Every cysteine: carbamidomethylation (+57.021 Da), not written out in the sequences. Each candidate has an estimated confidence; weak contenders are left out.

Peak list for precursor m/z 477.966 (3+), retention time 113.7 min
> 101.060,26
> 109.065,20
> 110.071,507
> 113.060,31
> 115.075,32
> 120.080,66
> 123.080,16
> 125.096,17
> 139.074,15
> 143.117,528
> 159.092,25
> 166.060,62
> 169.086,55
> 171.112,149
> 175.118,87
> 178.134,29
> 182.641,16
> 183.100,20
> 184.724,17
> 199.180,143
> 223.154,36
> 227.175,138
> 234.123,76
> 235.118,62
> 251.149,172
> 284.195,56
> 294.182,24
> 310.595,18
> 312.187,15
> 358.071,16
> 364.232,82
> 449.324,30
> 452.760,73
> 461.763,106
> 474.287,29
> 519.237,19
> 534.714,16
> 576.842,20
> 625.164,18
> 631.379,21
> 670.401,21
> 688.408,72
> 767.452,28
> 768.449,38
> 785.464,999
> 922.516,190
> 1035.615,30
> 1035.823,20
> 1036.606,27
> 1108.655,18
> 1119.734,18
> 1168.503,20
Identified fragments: 110.071 = immonium H, 143.117 = a2, 159.092 = immonium W, 171.112 = b2, 175.118 = y1, 199.180 = LL-28 internal, 223.154 = IH-28 internal, 227.175 = LL internal, 235.118 = HP internal, 251.149 = IH internal, 284.195 = b3, 294.182 = y4^2, 364.232 = LIH internal, 452.760 = y7-18^2, 461.763 = y7^2, 474.287 = y3, 670.401 = y5-18, 688.408 = y5, 767.452 = y6-18, 768.449 = y6-17, 785.464 = y6, 922.516 = y7, 1035.615 = y8
Ranked matches: {"GLLLIHPTLWLR": "very high"}
Molecular formula: C70H114N18O14; Calculated mass: 1430.8762 Da; Matched intensity: 82%; Bond coverage: 9 of 11; Observed mass: 1430.876 Da; Residues whose order the peaks leave open: G1-L2, W10-L11

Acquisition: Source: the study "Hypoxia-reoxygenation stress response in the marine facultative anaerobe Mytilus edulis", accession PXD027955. This sample is of Mytilus edulis origin. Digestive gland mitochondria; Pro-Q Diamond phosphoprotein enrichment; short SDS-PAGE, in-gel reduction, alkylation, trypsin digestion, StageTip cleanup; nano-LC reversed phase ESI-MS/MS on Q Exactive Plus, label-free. The sample: material: digestive gland mitochondria; extract: phosphoprotein enrichment; treatment: hypoxia-reoxygenation (10 min anoxia, 15 min reoxygenation). Digestion enzyme: trypsin.